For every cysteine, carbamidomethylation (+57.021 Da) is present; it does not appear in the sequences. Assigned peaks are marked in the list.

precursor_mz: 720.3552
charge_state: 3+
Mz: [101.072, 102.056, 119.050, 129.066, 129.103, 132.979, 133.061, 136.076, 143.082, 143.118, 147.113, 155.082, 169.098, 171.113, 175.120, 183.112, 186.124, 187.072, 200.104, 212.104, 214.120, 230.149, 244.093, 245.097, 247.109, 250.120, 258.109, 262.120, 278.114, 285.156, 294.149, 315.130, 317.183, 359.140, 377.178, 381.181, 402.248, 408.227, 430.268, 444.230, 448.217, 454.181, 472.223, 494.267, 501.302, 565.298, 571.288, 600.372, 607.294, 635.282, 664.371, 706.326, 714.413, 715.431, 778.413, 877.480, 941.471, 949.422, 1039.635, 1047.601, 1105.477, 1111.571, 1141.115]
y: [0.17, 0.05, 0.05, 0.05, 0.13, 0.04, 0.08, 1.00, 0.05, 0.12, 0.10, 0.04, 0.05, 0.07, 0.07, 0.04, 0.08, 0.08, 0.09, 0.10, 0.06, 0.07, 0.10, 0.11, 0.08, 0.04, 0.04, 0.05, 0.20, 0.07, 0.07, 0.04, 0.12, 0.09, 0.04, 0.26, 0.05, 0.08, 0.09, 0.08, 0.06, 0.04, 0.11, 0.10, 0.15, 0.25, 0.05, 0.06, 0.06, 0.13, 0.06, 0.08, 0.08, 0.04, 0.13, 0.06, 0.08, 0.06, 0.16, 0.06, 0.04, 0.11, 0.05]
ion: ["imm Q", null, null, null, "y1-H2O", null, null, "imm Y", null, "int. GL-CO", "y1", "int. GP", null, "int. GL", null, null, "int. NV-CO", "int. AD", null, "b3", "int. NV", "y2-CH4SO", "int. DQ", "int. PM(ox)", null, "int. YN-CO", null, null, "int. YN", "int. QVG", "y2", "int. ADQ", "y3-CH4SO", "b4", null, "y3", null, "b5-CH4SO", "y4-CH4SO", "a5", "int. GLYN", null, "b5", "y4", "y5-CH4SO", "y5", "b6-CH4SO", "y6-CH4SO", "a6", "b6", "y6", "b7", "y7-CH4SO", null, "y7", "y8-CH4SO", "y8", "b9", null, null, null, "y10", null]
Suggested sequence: GGPM(ox)LYADQVGLYNVALSM(ox)K (confident, 99%)
PTMs: oxidation on M4 and oxidation on M19 | Molecular formula: C95H151N23O30S2 | Bond coverage: 15 of 19 | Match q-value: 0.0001 | Protein: 3-hydroxyacyl-CoA dehydrogenase (H16_A1526, Q0KBG3) | Species: Cupriavidus necator | Observed mass: 2158.044 Da | Order not fixed by the main ion series: G1-P3, D8-Q9, G11-L12

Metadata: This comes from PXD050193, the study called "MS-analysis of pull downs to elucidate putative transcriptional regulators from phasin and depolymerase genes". The sample was taken from Cupriavidus necator H16. Promoter pull-down assays with crude protein extracts of a Ralstonia eutropha (Cupriavidus necator) H16-derived PHA copolymer-producing strain were used to find putative transcriptional regulators of the phasin gene phaP1 and the depolymerase genes phaZ3 and phaZ5. Extracts came from the growth phase (24 h, basal PHA) and the PHA-accumulation phase (72 h) on canola oil. Recorded for this sample: strain: Re2058/pCB113 (derived from H16); material: promoter pull-down eluate from crude protein extract; medium: mineral salts medium with canola oil and urea; treatment: promoter DNA pull-down. Enzyme: trypsin. The spectra were recorded on Q Exactive HF. Peaks come from MaxQuant's processed lists, in which most multiply charged fragments are given as 1+.